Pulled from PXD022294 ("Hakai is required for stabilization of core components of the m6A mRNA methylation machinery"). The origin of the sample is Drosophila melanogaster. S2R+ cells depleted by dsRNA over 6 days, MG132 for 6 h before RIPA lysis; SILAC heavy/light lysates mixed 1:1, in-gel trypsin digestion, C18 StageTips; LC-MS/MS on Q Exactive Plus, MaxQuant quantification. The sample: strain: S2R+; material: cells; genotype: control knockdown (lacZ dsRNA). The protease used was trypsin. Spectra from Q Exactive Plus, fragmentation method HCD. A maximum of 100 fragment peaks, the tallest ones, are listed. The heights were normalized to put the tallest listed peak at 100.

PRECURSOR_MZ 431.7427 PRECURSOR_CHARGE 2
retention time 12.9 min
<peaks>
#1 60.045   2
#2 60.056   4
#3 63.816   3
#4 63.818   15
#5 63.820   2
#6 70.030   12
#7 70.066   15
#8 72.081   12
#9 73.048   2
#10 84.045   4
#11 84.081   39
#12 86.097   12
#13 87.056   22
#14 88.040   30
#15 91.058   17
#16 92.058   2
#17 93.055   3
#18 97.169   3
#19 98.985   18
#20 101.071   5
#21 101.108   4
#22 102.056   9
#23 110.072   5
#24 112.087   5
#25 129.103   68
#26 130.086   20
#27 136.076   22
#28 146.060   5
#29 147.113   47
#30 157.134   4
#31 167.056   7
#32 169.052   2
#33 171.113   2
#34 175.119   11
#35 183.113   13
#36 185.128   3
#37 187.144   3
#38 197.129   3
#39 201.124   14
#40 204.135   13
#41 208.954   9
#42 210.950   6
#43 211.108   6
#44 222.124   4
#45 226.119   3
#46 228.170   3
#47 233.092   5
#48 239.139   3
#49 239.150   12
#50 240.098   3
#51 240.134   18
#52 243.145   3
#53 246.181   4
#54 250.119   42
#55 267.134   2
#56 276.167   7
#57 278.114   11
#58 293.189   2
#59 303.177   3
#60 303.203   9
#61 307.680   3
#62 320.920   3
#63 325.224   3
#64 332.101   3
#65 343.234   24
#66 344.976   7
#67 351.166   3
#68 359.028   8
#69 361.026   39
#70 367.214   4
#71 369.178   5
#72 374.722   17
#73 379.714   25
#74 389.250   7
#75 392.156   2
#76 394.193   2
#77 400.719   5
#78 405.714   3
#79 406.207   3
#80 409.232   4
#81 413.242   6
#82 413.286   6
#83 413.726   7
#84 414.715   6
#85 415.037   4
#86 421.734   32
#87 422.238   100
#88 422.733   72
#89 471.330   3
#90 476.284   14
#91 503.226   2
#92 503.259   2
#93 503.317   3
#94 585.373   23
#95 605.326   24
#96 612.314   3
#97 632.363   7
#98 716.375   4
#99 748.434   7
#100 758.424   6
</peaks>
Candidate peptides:
1. NYNKPVK 0.99
Calculated mass: 861.4709 Da
Cleavages seen: 6 of 6
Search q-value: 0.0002
Protein: rRNA biogenesis protein RRP5 (Rrp5, Q9VC94)
Protein positions: 722-728
Species: Drosophila melanogaster
Order not shown by the fragments: none
Fragment matches: 147.11 = y1 | 246.18 = y2 | 343.23 = y3 | 471.33 = y4 | 585.37 = y5 | 293.19 = y5 2+ | 748.43 = y6 | 374.72 = y6 2+ | 278.11 = b2 | 392.16 = b3 | 716.38 = b6 | 129.10 = y1-H2O | 130.09 = y1-NH3 | 228.17 = y2-H2O | 325.22 = y3-H2O | 503.23 = b4-NH3 | 87.06 = a1 | 250.12 = a2 | 422.73 = precursor-H2O 2+ | 406.21 = int. YNK | 503.26 = int. YNKP | 70.07 = imm P | 72.08 = imm V | 84.08 = imm K-NH3 | 101.11 = imm K | 136.08 = imm Y